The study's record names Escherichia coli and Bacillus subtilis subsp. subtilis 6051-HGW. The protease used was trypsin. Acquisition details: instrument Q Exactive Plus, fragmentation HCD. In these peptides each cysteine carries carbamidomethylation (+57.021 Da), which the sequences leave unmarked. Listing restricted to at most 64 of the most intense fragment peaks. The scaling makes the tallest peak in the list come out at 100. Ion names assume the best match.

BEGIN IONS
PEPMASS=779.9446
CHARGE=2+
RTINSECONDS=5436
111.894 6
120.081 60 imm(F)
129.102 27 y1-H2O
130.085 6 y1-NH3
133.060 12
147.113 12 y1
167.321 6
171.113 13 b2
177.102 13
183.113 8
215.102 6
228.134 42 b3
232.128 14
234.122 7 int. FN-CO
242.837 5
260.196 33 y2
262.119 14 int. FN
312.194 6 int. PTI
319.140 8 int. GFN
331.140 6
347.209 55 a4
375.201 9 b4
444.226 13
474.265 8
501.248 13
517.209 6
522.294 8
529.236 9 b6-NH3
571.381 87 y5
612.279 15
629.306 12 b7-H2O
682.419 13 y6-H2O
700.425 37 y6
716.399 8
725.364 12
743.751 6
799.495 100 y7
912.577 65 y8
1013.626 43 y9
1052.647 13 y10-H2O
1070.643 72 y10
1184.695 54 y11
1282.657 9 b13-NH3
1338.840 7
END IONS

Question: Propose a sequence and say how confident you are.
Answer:
* LGGFNGTIVEPTILK, 0.99

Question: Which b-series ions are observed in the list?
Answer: b2, b3 and b4.